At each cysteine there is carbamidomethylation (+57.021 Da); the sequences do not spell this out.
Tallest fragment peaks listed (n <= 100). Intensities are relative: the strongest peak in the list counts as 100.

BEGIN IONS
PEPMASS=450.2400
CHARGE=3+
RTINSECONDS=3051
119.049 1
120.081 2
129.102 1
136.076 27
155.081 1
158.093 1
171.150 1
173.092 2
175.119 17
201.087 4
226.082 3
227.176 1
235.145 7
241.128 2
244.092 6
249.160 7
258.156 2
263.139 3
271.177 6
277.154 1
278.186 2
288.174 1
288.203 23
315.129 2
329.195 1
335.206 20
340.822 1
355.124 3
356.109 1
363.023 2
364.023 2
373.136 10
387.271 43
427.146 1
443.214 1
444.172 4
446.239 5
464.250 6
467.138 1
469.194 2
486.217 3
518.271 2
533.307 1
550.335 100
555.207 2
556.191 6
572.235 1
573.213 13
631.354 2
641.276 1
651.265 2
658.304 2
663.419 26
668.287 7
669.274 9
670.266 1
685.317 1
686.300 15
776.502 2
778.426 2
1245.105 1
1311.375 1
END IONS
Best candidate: AQ[Deamidated]NEEILYVLR
Estimated confidence: near certain
Chemical formula: C60H97N15O20
Precursor mass error: -3.9 ppm
Matched intensity: 83%
Backbone bonds with an ion: 9 of 10
From protein: UDP-glucose:glycoprotein glucosyltransferase 2 (UGGT2, Q9NYU1)
Measured neutral mass: 1347.698 Da
Order not fixed by the main ion series: A1-Q2
Matched peaks:
y1+: 175.119
y2+: 288.203
y3+: 387.271
y4+: 550.335
y5+: 663.419
y6+: 776.502
b2+: 201.087
b3+: 315.129
b4+: 444.172
b5+: 573.213
b6+: 686.300
y1-NH3+: 158.093
y2-NH3+: 271.177
y4-NH3+: 533.307
b4-NH3+: 427.146
b5-H2O+: 555.207
b5-NH3+: 556.191
b6-H2O+: 668.287
b6-NH3+: 669.274
a2+: 173.092
a6+: 658.304
int. IL: 227.176
int. YV-CO: 235.145
int. Q[Deamidated]N: 244.092
int. LY-CO: 249.160
int. YV: 263.139
int. LY: 277.154
int. Q[Deamidated]NE-H2O: 355.124
int. Q[Deamidated]NE: 373.136
int. NEEI: 486.217
immonium Y: 136.076

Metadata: Source organism: Homo sapiens. The enzyme used for digestion was trypsin. Peptides were fragmented with HCD.